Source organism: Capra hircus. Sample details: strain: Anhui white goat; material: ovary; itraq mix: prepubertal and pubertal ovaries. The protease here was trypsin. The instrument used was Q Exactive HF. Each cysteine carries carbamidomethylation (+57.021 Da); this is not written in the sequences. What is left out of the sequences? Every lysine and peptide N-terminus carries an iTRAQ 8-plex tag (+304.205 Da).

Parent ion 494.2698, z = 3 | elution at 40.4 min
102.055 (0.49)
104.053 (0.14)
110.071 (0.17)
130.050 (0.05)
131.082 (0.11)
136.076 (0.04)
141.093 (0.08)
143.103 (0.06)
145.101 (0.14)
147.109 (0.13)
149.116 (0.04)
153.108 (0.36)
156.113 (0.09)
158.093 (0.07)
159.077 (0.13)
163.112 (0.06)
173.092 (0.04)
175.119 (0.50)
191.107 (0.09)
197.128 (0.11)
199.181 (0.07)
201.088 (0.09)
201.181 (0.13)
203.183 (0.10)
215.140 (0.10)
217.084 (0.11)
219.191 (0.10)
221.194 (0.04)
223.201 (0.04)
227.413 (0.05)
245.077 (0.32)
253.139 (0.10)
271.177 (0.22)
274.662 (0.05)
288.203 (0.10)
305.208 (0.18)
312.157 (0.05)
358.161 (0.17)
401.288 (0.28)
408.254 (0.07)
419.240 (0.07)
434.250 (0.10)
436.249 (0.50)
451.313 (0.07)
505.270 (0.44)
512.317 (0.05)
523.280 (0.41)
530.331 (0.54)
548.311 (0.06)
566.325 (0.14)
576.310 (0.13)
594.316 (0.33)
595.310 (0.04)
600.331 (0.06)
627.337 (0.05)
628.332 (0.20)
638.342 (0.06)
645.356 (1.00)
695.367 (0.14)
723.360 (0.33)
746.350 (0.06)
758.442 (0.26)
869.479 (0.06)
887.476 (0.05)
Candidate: MSAEIN(+0.98)EIIR (confidence 0.99)
PTMs: deamidation on N6 | Formula: C56[13C]7H109N16[15N]O21S | Backbone bonds with an ion: 9 of 9 | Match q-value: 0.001 | Observed mass: 1479.788 Da
Labelled peaks:
102.06 → imm. E
104.05 → imm. M
131.08 → int. SA-CO
158.09 → y1-NH3
159.08 → int. SA
173.09 → int. AE-CO
175.12 → y1
201.09 → int. AE
217.08 → int. N(+0.98)E-CO
245.08 → int. N(+0.98)E
271.18 → y2-NH3
288.20 → y2
358.16 → int. EIN(+0.98)
401.29 → y3
408.25 → a1
436.25 → b1
505.27 → b2-H2O
512.32 → y4-H2O
523.28 → b2
530.33 → y4
566.33 → a3
576.31 → b3-H2O
594.32 → b3
627.34 → y5-H2O
628.33 → y5-NH3
645.36 → y5
695.37 → a4
723.36 → b4
758.44 → y6
869.48 → y7-H2O
887.48 → y7